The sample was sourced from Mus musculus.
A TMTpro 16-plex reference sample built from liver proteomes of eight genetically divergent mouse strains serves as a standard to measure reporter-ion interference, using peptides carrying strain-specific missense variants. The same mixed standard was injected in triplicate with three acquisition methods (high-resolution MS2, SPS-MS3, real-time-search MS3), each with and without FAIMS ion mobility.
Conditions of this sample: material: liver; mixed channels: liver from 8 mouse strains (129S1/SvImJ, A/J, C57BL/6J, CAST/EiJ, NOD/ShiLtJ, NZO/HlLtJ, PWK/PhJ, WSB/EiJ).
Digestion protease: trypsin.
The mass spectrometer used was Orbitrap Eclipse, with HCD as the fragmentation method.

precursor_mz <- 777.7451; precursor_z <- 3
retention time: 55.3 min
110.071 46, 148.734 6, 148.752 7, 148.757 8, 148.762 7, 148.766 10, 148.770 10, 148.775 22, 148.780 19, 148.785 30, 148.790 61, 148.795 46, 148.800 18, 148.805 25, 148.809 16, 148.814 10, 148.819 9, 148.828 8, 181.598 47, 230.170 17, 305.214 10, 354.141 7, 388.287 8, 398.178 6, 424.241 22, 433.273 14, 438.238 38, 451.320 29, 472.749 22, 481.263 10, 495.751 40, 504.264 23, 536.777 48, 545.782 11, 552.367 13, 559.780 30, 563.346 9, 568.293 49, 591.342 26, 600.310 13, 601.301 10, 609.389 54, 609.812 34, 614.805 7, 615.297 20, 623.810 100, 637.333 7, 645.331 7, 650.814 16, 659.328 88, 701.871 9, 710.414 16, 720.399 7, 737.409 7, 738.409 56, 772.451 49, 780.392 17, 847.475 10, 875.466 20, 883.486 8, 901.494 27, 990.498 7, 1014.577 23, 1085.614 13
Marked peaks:
y1 +K[TMTpro]	451.320
y2 +T	552.367
y3 +G	609.389
y4 +Y	772.451
y5 +E	901.494
y6 +L	1014.577
y7 +A	1085.614
b1 +[TMTpro]-Q	433.273
b3 +GT	591.342
b4 +F	738.409
b5 +H	875.466
b5²⁺	438.238
b6 +S[Formyl]	990.498
b6²⁺	495.751
b7²⁺ +Q	559.780
b8²⁺ +Q	623.810
b9²⁺ +A	659.328
b11²⁺ +LE	780.392
y5-H2O	883.486
b4-H2O	720.399
b8-H2O²⁺	614.805
b8-NH3²⁺	615.297
b9-NH3²⁺	650.814
a3	563.346
a4	710.414
a5	847.475
immonium H	110.071
tag ion	305.214
Call: [TMTpro]-QGTFHS[Formyl]QQALEYGTK[TMTpro]
Certainty: fairly confident
Alternatives: none
Chemical formula: C91[13C]14H161N23[15N]4O32; Backbone bonds with an ion: 13 of 14; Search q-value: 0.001; Measured neutral mass: 2330.213 Da; Stretches of unproven order: G2-T3